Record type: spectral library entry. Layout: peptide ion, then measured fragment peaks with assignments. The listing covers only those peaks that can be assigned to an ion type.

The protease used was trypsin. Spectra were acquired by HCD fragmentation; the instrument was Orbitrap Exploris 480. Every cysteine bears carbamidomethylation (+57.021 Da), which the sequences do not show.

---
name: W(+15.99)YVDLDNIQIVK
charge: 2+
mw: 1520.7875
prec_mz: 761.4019
msms:
  - productMz: 129.102
    rel_int: 6
    ion: "y1-H2O"
  - productMz: 130.086
    rel_int: 5
    ion: "y1-NH3"
  - productMz: 136.076
    rel_int: 9
    ion: "imm(Y)"
  - productMz: 147.113
    rel_int: 11
    ion: "y1"
  - productMz: 175.086
    rel_int: 25
    ion: "a1"
  - productMz: 185.165
    rel_int: 10
    ion: "IV-CO internal"
  - productMz: 213.160
    rel_int: 5
    ion: "IV internal"
  - productMz: 242.149
    rel_int: 6
    ion: "IQ internal"
  - productMz: 246.181
    rel_int: 8
    ion: "y2"
  - productMz: 338.150
    rel_int: 100
    ion: "a2"
  - productMz: 343.161
    rel_int: 4
    ion: "LDN internal"
  - productMz: 348.133
    rel_int: 8
    ion: "b2-H2O"
  - productMz: 359.264
    rel_int: 6
    ion: "y3"
  - productMz: 366.145
    rel_int: 26
    ion: "b2"
  - productMz: 447.206
    rel_int: 2
    ion: "b3-H2O"
  - productMz: 458.189
    rel_int: 5
    ion: "DLDN internal"
  - productMz: 465.213
    rel_int: 10
    ion: "b3"
  - productMz: 470.296
    rel_int: 5
    ion: "y4-NH3"
  - productMz: 471.222
    rel_int: 3
    ion: "DNIQ internal"
  - productMz: 487.324
    rel_int: 9
    ion: "y4"
  - productMz: 562.224
    rel_int: 6
    ion: "b4-H2O"
  - productMz: 580.235
    rel_int: 3
    ion: "b4"
  - productMz: 600.409
    rel_int: 2
    ion: "y5"
  - productMz: 714.450
    rel_int: 5
    ion: "y6"
  - productMz: 752.391
    rel_int: 4
    ion: "prec-H2O++"
  - productMz: 829.472
    rel_int: 7
    ion: "y7"
  - productMz: 904.391
    rel_int: 4
    ion: "b7-H2O"
  - productMz: 942.566
    rel_int: 6
    ion: "y8"
  - productMz: 1017.469
    rel_int: 3
    ion: "b8-H2O"
  - productMz: 1057.585
    rel_int: 21
    ion: "y9"
  - productMz: 1145.522
    rel_int: 3
    ion: "b9-H2O"
  - productMz: 1156.658
    rel_int: 22
    ion: "y10"
  - productMz: 1319.727
    rel_int: 4
    ion: "y11"
Conf.: fairly high, 90%

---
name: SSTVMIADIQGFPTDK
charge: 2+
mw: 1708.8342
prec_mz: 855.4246
msms:
  - productMz: 120.081
    rel_int: 75
    ion: "imm(F)"
  - productMz: 129.102
    rel_int: 12
    ion: "y1-H2O"
  - productMz: 130.086
    rel_int: 5
    ion: "y1-NH3"
  - productMz: 147.113
    rel_int: 9
    ion: "y1"
  - productMz: 173.129
    rel_int: 9
    ion: "TV-CO internal"
  - productMz: 201.123
    rel_int: 12
    ion: "TV internal"
  - productMz: 217.137
    rel_int: 8
    ion: "MI-CO internal"
  - productMz: 245.132
    rel_int: 5
    ion: "MI internal"
  - productMz: 258.108
    rel_int: 51
    ion: "b3-H2O"
  - productMz: 262.139
    rel_int: 12
    ion: "y2"
  - productMz: 276.119
    rel_int: 12
    ion: "b3"
  - productMz: 332.165
    rel_int: 6
    ion: "TVM internal"
  - productMz: 347.192
    rel_int: 5
    ion: "a4"
  - productMz: 357.177
    rel_int: 36
    ion: "b4-H2O"
  - productMz: 363.187
    rel_int: 6
    ion: "y3"
  - productMz: 375.187
    rel_int: 22
    ion: "b4"
  - productMz: 442.229
    rel_int: 13
    ion: "y4-H2O"
  - productMz: 460.240
    rel_int: 100
    ion: "y4"
  - productMz: 488.215
    rel_int: 11
    ion: "b5-H2O"
  - productMz: 506.228
    rel_int: 12
    ion: "b5"
  - productMz: 607.309
    rel_int: 12
    ion: "y5"
  - productMz: 664.330
    rel_int: 30
    ion: "y6"
  - productMz: 775.364
    rel_int: 11
    ion: "y7-NH3"
  - productMz: 792.389
    rel_int: 14
    ion: "y7"
  - productMz: 905.473
    rel_int: 17
    ion: "y8"
  - productMz: 1020.498
    rel_int: 25
    ion: "y9"
  - productMz: 1091.536
    rel_int: 63
    ion: "y10"
  - productMz: 1204.621
    rel_int: 38
    ion: "y11"
  - productMz: 1335.658
    rel_int: 39
    ion: "y12"
  - productMz: 1417.714
    rel_int: 11
    ion: "y13-NH3"
Conf.: high, 99%

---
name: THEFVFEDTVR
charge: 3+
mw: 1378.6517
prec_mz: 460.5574
msms:
  - productMz: 120.081
    rel_int: 100
    ion: "imm(F)"
  - productMz: 158.093
    rel_int: 3
    ion: "y1-NH3"
  - productMz: 173.129
    rel_int: 3
    ion: "TV-CO internal"
  - productMz: 175.119
    rel_int: 19
    ion: "y1"
  - productMz: 183.113
    rel_int: 6
    ion: "TV-H2O internal"
  - productMz: 201.123
    rel_int: 35
    ion: "TV internal"
  - productMz: 239.114
    rel_int: 20
    ion: "b2"
  - productMz: 249.124
    rel_int: 4
    ion: "EF-CO internal"
  - productMz: 274.187
    rel_int: 8
    ion: "y2"
  - productMz: 277.120
    rel_int: 4
    ion: "EF internal"
  - productMz: 368.156
    rel_int: 23
    ion: "b3"
  - productMz: 375.235
    rel_int: 19
    ion: "y3"
  - productMz: 487.233
    rel_int: 5
    ion: "a4"
  - productMz: 490.262
    rel_int: 30
    ion: "y4"
  - productMz: 515.225
    rel_int: 24
    ion: "b4"
  - productMz: 596.278
    rel_int: 2
    ion: "b5-H2O"
  - productMz: 601.293
    rel_int: 14
    ion: "y5-H2O"
  - productMz: 619.304
    rel_int: 29
    ion: "y5"
  - productMz: 761.368
    rel_int: 2
    ion: "b6"
  - productMz: 766.374
    rel_int: 11
    ion: "y6"
Conf.: high, 99%